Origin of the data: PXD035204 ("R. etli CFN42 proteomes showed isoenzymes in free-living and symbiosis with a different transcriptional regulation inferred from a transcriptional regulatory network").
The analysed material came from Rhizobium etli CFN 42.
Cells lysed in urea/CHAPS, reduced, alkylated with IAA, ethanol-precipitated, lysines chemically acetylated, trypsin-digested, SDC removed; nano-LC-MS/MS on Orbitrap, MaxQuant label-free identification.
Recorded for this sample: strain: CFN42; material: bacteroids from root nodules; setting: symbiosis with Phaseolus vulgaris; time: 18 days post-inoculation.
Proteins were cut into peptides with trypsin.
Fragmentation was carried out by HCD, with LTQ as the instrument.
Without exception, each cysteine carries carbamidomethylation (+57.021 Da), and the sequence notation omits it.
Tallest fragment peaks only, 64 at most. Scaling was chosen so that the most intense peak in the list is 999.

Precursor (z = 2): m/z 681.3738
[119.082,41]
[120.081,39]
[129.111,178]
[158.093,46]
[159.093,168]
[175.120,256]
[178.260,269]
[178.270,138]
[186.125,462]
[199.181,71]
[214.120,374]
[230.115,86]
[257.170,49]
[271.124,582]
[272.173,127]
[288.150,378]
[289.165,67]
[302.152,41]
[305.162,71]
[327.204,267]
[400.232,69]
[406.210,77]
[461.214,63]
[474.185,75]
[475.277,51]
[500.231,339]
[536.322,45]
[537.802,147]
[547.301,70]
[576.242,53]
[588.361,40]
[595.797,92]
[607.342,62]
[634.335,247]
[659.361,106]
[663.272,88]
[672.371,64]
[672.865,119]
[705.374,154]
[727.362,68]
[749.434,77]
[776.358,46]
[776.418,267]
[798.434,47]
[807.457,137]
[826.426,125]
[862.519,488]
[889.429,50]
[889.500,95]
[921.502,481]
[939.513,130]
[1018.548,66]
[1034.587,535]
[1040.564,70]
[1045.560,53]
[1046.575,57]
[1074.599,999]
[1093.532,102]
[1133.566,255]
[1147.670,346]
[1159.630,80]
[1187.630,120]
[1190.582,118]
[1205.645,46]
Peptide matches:
1. MRPDINVITFR - 99%
Mods: none; Calculated mass: 1360.7285 Da; Mass error: +3.3 ppm; Matched intensity: 57%; Cleavages seen: 8 of 10; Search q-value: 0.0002; From protein: Porphobilinogen deaminase (hemC, Q2K3D6); Residues: 141-151; Species: Rhizobium etli
Fragment matches: [(175.120, "y1"), (536.322, "y4"), (749.434, "y6"), (862.519, "y7"), (1074.599, "y9"), (537.802, "y9 2+"), (288.150, "b2"), (500.231, "b4"), (727.362, "b6"), (826.426, "b7"), (939.513, "b8"), (1040.564, "b9"), (1187.630, "b10"), (158.093, "y1-NH3"), (305.162, "y2-NH3"), (406.210, "y3-NH3"), (607.342, "y10-NH3 2+"), (271.124, "b2-NH3"), (921.502, "b8-H2O"), (798.434, "a7"), (1159.630, "a10"), (672.371, "prec-H2O 2+"), (672.865, "prec-NH3 2+"), (186.125, "internal NV-CO"), (214.120, "internal NV"), (327.204, "internal INV"), (120.081, "imm F")]